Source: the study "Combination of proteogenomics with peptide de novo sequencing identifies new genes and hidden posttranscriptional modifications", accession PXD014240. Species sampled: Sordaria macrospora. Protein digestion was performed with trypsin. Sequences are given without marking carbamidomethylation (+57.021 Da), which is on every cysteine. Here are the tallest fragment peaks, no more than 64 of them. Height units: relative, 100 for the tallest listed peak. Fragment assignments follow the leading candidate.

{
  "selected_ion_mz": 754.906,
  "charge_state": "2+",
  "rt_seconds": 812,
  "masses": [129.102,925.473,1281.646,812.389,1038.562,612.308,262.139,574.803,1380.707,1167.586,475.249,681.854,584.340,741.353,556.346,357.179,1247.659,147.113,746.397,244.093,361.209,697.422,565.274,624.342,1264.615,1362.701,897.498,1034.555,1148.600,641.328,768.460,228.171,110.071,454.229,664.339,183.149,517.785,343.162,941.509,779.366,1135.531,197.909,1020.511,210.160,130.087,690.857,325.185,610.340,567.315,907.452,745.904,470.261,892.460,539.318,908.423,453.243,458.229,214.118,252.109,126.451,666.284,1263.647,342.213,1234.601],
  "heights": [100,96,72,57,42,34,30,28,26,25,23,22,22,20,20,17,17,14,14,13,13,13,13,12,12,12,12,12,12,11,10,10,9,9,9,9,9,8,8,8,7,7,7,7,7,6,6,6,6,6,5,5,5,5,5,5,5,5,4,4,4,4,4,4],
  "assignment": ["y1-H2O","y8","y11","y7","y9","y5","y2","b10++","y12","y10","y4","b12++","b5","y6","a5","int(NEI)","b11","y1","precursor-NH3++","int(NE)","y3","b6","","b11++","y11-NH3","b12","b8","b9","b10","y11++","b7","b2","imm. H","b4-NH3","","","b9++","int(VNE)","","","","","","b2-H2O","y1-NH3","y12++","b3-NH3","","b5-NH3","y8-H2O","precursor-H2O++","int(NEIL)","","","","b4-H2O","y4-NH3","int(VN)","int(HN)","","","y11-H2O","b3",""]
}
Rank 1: KVNEILAEHNVDK
Certainty: 99%
Backbone bonds with an ion: 12 of 12 | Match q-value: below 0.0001 | Taxon: Sordaria macrospora